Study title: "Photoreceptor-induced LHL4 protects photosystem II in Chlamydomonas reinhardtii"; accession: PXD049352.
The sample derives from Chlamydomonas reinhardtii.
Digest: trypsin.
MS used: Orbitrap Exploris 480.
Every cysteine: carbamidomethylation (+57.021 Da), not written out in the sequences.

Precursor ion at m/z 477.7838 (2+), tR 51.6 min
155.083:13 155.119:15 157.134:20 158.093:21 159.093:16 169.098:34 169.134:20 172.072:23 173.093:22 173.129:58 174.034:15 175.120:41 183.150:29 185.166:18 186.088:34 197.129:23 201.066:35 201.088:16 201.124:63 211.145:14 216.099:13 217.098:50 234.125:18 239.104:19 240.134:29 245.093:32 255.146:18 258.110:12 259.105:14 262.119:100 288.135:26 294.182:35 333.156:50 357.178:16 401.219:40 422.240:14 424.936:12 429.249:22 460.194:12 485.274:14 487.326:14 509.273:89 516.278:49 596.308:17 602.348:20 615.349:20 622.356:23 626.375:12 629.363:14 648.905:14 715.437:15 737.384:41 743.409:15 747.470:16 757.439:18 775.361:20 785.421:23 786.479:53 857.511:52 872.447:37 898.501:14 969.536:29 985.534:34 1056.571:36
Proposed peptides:
  PAAIDQLVK | 0.90
Modifications: none | Molecular formula: C43H75N11O13 | Monoisotopic mass: 953.5546 Da | From protein: signal-recognition-particle GTPase (CHLRE_11g479750v5, A0A2K3D8M7) | Taxon: Chlamydomonas reinhardtii | Neutral mass: 953.553 Da | Stretches of unproven order: L7-K9
Identified fragments: 786.48: y7; 857.51: y8; 169.10: b2; 240.13: b3; 602.35: y5; 596.31: b6; 715.44: y6; 487.33: y4